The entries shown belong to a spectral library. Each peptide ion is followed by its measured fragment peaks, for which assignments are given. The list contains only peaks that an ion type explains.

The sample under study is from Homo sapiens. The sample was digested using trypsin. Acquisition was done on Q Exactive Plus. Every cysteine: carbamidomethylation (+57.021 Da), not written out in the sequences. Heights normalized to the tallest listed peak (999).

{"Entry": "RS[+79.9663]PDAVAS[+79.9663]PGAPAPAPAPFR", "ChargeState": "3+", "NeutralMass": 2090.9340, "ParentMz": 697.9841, "peak_mz": [120.080, 141.102, 155.081, 169.097, 175.118, 210.122, 226.118, 240.134, 294.168, 324.106, 337.187, 378.213, 402.212, 419.239, 462.258, 472.204, 500.714, 536.233, 587.328, 607.222, 658.369, 706.289, 755.417, 826.457, 846.349, 923.508, 1071.457], "intensity": [77, 262, 26, 345, 107, 20, 33, 27, 288, 113, 72, 439, 43, 101, 40, 142, 401, 110, 620, 110, 96, 199, 999, 144, 240, 960, 265], "ion": ["immonium F", "int(AP-CO)", "int(PG)", "int(AP)", "y1", "y3^2+", "int(PGA)", "int(APA)", "y5^2+", "b2", "int(APAP)", "y7^2+", "y3-NH3", "y3", "y9^2+", "b9-H3PO4^2+", "b10-H3PO4^2+", "b11-H3PO4^2+", "y5", "b5", "y6", "b6", "y7", "y8", "b8-H3PO4", "y9", "b11-H3PO4"]}
Probability correct: 99%

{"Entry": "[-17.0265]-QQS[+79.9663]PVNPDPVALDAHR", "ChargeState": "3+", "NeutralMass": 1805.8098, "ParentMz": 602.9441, "peak_mz": [158.092, 169.133, 175.119, 197.128, 213.087, 222.087, 268.164, 309.117, 311.170, 327.129, 383.215, 406.173, 439.745, 498.242, 505.238, 523.251, 545.786, 611.326, 619.281, 682.361, 781.431, 878.482], "intensity": [87, 398, 223, 203, 280, 194, 89, 134, 118, 39, 333, 241, 510, 339, 185, 89, 131, 358, 462, 994, 192, 999], "ion": ["y1-NH3", "int(PV-CO)", "y1", "int(PV)", "int(PD)", "b2-H2O", "int(PVA)", "b3-H3PO4", "int(PVN)", "int(NPD)", "y3", "b4-H3PO4", "y8^2+", "y4", "b5-H3PO4", "int(PVNPD)", "y10^2+", "y5", "b6-H3PO4", "y6", "y7", "y8"]}
Probability correct: 99%